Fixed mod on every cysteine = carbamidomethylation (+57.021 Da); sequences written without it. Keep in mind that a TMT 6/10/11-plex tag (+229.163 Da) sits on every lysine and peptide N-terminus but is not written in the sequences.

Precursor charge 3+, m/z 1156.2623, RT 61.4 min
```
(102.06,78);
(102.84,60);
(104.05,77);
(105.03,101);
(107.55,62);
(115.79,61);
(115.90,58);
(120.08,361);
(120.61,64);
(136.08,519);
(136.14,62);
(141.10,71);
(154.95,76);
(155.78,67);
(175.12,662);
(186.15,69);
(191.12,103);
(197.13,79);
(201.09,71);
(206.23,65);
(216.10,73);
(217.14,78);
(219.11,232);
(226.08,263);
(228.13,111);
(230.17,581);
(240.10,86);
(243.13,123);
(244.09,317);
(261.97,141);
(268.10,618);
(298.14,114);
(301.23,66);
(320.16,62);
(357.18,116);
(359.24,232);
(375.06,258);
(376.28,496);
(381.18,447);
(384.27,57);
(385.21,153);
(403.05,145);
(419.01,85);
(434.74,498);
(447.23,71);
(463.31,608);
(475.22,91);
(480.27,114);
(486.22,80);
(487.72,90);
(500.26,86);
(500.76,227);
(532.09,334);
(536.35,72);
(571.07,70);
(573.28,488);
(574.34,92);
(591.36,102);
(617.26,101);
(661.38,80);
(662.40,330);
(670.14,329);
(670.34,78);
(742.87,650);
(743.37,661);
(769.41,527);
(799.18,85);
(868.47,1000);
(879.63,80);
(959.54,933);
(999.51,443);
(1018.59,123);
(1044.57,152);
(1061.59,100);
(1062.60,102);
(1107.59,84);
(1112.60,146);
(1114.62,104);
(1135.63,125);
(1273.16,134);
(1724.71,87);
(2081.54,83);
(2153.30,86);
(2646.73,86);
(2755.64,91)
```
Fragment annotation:
376.28  y1
463.31  y2
591.36  y3
662.40  y4
959.54  y7
480.27  y7(2+)
573.28  b3
670.34  b4
769.41  b5
868.47  b6
999.51  b7
1112.60  b8
574.34  y3-NH3
228.13  internal-GVA
298.14  internal-PAE
357.18  internal-LEN
447.23  internal-VAFE
486.22  internal-LENE
102.06  immonium E
104.05  immonium M
120.08  immonium F
136.08  immonium Y
230.17  intact tag
Proposed peptides:
* DNNPVVMLENELMYGVAFELPAEAQSK 0.90
Mass error: +2.4 ppm
Share of listed intensity explained: 43%
Cleavages seen: 11 of 26
Protein: Pyruvate dehydrogenase E1 component subunit beta, mitochondrial (Pdhb, Q9D051)

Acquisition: Source organism: Mus musculus. Conditions of this sample: strain: C57BL/6 background; material: tibialis anterior muscle; health: mixed: healthy and Duchenne muscular dystrophy models; time: 80 weeks of age; multiplexed genotypes: wild type, mdx, mdx52 (3 mice each); fraction: IEF fraction 09. The digesting enzyme was trypsin. The spectra come from Q Exactive, and fragmentation was by HCD.